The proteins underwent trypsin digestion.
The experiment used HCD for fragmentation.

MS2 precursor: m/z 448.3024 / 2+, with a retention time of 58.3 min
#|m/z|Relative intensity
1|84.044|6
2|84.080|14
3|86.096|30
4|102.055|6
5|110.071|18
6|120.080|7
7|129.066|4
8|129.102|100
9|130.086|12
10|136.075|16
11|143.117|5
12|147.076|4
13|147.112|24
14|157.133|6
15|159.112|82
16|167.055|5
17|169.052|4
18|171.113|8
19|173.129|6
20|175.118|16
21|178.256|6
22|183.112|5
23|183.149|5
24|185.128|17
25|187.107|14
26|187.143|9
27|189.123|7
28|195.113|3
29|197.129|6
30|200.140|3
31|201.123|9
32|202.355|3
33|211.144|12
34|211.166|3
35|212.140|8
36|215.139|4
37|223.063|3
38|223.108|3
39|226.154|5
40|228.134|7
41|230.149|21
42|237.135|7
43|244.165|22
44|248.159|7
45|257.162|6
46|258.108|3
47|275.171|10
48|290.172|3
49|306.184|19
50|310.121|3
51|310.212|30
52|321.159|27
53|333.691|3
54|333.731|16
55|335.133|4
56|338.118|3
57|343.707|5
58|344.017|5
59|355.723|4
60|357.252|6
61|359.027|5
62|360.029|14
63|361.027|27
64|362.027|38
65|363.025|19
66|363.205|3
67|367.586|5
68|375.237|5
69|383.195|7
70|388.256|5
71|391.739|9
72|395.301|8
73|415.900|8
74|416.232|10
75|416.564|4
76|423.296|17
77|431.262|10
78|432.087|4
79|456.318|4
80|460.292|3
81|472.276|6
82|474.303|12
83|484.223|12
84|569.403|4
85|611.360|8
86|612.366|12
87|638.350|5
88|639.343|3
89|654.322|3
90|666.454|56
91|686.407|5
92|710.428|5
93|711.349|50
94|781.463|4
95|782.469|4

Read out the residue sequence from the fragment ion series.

The precursor appears at m/z 448.3024 with charge 2+; its neutral mass is 894.590 Da.

Take water plus a proton (19.018) as the start and read the y series from the C-terminus:
y1 147.112: +128.094 = K
y2 244.165: +97.053 = P
y3 357.252: +113.087 = L/I
y4 456.318: +99.066 = V
y5 569.403: +113.085 = L/I
y6 666.454: +97.051 = P
Spacing between the final y ion and MH+: 229.14 = tentatively K + T, order unknown

Together the steps give {229.14}PLVLPK, with each open stretch written as its mass. L is written for L/I.

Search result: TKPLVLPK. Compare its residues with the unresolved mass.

229.14: TK, 229.143 by calculation
The whole peptide comes to 894.590 Da, against 894.590 measured.

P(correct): 0.99
What each peak is:
m/z 147.11: y1
m/z 244.17: y2
m/z 357.25: y3
m/z 456.32: y4
m/z 569.40: y5
m/z 666.45: y6
m/z 333.73: y6^2
m/z 230.15: b2
m/z 129.10: y1-H2O
m/z 130.09: y1-NH3
m/z 226.15: y2-H2O
m/z 212.14: b2-H2O
m/z 84.08: imm K-NH3
m/z 86.10: imm L/I